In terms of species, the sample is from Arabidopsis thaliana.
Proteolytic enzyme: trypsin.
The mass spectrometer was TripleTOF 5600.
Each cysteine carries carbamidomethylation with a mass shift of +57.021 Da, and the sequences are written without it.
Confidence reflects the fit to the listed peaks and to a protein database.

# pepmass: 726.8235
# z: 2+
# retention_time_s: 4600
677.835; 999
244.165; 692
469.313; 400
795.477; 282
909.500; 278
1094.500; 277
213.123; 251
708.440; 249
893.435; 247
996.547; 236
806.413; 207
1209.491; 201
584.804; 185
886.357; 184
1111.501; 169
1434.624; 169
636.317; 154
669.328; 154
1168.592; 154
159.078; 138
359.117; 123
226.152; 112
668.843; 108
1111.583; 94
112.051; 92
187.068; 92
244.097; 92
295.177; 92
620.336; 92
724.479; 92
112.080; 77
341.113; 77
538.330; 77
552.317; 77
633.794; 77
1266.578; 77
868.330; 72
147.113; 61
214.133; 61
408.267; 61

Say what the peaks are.
147.113 [y1]; 244.165 [y2]; 469.313 [y4]; 636.317 [y5]; 806.413 [y7]; 893.435 [y8]; 1266.578 [y12]; 633.794 [y12^2]; 187.068 [b2]; 244.097 [b3]; 359.117 [b4]; 1209.491 [b12]; 538.330 [y5-H3PO4]; 708.440 [y7-H3PO4]; 795.477 [y8-H3PO4]; 909.500 [y9-H3PO4]; 996.547 [y10-H3PO4]; 1111.583 [y11-H3PO4]; 1168.592 [y12-H3PO4]; 584.804 [y12-H3PO4^2]; 341.113 [b4-H2O]; 886.357 [b10-H3PO4]; 1111.501 [b12-H3PO4]; 159.078 [a2]; 677.835 [p-H3PO4^2]

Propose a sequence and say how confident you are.
DAGDSNSGLS(ph)PKPK
Estimated confidence: 0.99
Other candidates: nothing close

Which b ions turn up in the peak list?
b2, b3, b4 and b12.

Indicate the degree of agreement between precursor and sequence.
Referenced to the computed m/z of 726.8220, the error is +2.1 ppm.

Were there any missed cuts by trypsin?
No, none.